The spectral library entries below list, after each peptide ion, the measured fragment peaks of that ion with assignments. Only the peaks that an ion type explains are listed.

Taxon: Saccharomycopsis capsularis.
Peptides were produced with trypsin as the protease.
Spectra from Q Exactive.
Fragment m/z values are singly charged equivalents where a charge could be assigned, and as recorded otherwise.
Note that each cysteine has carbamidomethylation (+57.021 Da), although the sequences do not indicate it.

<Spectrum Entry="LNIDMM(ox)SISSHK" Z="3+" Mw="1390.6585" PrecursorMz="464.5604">
<m_z>104.053 110.071 129.102 130.086 147.112 200.138 211.107 228.133 266.158 284.169 343.160 371.201 474.200 640.340 658.347 741.380 805.382</m_z>
<height>1000 994 461 287 432 519 600 167 160 192 172 143 105 90 503 155 197</height>
<annotation>"M immonium" "H immonium" "y1-18" "y1-17" "y1" "a2" "b2-17" "b2" "y2-18" "y2" "int(NID)" "y3" "int(NIDM)" "y6-18" "y6" "y7-64" "y7"</annotation>
</Spectrum>
How sure: 95%

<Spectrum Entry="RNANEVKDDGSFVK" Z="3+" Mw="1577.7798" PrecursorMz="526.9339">
<m_z>102.055 112.087 129.102 130.086 147.112 228.170 244.092 244.128 246.180 247.144 288.081 342.185 414.195 439.204 448.229 456.229 521.742 537.303 557.277 568.248 585.271 652.325 658.303 667.312 684.338 749.338 767.353 812.428 895.437 927.459</m_z>
<height>95 35 1000 428 541 53 84 106 100 36 110 46 197 40 56 267 57 55 325 113 938 74 38 70 449 64 267 51 109 120</height>
<annotation>"E immonium" "R-17 immonium" "y1-18" "y1-17" "y1" "y2-18" "int(NE)" "int(KD)" "y2" "int(FV)" "int(DDG)" "b3" "int(ANEV)" "b4-17" "y8(2+)" "b4" "b9(2+)" "y5" "a5" "b5-17" "b5" "y6" "b12-18(2+)" "b12(2+)" "b6" "y7-18" "y7" "b7" "y8" "b8"</annotation>
</Spectrum>
How sure: 99%

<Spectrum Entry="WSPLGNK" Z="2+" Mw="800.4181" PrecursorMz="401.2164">
<m_z>129.102 130.086 147.112 159.091 246.124 261.156 264.661 274.118 301.149 318.176 382.209 431.259 528.312 615.344</m_z>
<height>1000 300 494 913 94 116 190 110 86 635 111 283 818 332</height>
<annotation>"y1-18" "y1-17" "y1" "W immonium" "a2" "y2" "y5(2+)" "b2" "y3-17" "y3" "int(PLGN)" "y4" "y5" "y6"</annotation>
</Spectrum>
How sure: 99%

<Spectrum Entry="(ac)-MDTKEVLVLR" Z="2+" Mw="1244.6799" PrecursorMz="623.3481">
<m_z>102.055 104.053 146.063 158.092 174.058 175.118 271.176 288.202 289.085 357.212 387.270 500.355 599.420 728.463 856.557 957.609 1072.641 1245.683</m_z>
<height>193 388 267 86 301 632 103 149 205 111 90 234 534 1000 429 156 117 564</height>
<annotation>"E immonium" "M immonium" "a1" "y1-17" "b1" "y1" "y2-17" "y2" "b2" "int(KEV)" "y3" "y4" "y5" "y6" "y7" "y8" "y9" "p"</annotation>
</Spectrum>
How sure: 99%

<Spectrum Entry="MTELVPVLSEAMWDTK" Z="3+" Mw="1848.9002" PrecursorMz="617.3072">
<m_z>102.055 104.053 129.102 130.086 147.112 159.092 205.100 215.085 230.150 233.094 248.159 288.119 296.197 310.213 326.170 342.202 344.128 344.180 362.136 363.185 443.249 457.211 475.220 546.295 549.267 556.280 574.290 597.322 671.341 680.302 751.339 770.404 880.376 967.413 1080.491</m_z>
<height>318 575 584 251 625 432 252 145 198 340 1000 503 151 152 213 141 322 644 640 491 225 148 758 214 692 246 759 322 619 608 772 272 359 640 188</height>
<annotation>"E immonium" "M immonium" "y1-18" "y1-17" "y1" "W immonium" "a2" "b2-18" "y2-18" "b2" "y2" "int(SEA)" "int(VPV)" "int(LVP)" "int(TEL-18)" "int(ELV)" "b3-18" "int(TEL)" "b3" "y3" "int(TELV)" "b4-18" "b4" "a5" "y4" "b5-18" "b5" "int(PVLSEA)" "b6" "y5" "y6" "b7" "y7" "y8" "y9"</annotation>
</Spectrum>
How sure: 99%

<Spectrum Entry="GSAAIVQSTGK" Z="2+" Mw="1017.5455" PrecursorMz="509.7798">
<m_z>101.071 115.087 117.066 127.049 129.102 130.086 143.081 145.061 147.112 157.133 159.076 185.128 186.122 198.086 200.139 204.134 216.097 228.133 259.139 269.123 287.134 305.180 341.217 382.207 392.212 502.261 503.246 520.270 619.336 732.420 803.458</m_z>
<height>165 91 89 51 652 222 111 167 492 139 56 83 71 1000 49 177 577 132 167 124 504 182 73 74 488 47 169 345 879 479 300</height>
<annotation>"Q immonium" "int(AA-28)" "a2" "b2-18" "y1-18" "y1-17" "int(AA)" "b2" "y1" "int(AI-28)" "int(SA)" "int(AI)" "y2-18" "b3-18" "int(VQ-28)" "y2" "b3" "int(VQ)" "a4" "b4-18" "b4" "y3" "int(IVQ)" "b5-18" "y4" "y5-18" "y5-17" "y5" "y6" "y7" "y8"</annotation>
</Spectrum>
How sure: 99%